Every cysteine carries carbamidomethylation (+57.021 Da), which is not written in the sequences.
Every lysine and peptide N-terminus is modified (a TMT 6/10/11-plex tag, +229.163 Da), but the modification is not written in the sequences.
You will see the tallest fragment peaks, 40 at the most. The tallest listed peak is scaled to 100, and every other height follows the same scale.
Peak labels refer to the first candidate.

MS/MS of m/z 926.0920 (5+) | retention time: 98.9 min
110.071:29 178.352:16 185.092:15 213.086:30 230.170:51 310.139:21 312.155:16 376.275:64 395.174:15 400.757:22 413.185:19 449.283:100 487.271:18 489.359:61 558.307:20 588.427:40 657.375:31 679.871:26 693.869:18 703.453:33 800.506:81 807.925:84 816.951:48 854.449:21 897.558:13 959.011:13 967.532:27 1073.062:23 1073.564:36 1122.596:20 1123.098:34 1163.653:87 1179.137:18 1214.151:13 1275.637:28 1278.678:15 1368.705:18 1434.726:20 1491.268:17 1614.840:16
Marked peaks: 449.283 is y6²⁺, 800.506 is y5, 376.275 is y1, 489.359 is y2, 230.170 is whole tag, 816.951 is b10²⁺, 588.427 is y3, 1073.564 is b15²⁺ iso1, 1123.098 is b16²⁺ iso1, 703.453 is y4, 657.375 is b4, 213.086 is int PD, 110.071 is Imm-H, 1275.637 is b9, 1073.062 is b15²⁺, 400.757 is y5²⁺, 310.139 is int PPD, 1122.596 is b16²⁺, 558.307 is b3, 413.185 is int PPMS, 1179.137 is b17²⁺, 487.271 is b2, 1368.705 is b20²⁺, 312.155 is int PDV, 185.092 is int SP, 897.558 is y6, 1214.151 is b18-NH3²⁺
Call: QEAVFENLDKPGETQVISYEMLHVTPPMSPPDVLK
Assignment confidence: strong, 90%
Precursor mass error: -2.9 ppm
Matched intensity: 71%
Bond coverage: 15 of 34
From protein: Sulfide:quinone oxidoreductase, mitochondrial (SQOR, Q9Y6N5)
Measured neutral mass: 4625.424 Da
Order not shown by the fragments: Q1-E2, F5-D9, P11-Q15, S18-E20, M21-S29

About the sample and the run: The study covers Homo sapiens and Mus musculus. Proteins were cut into peptides with trypsin. Fragmentation by HCD; spectra measured on LTQ Orbitrap.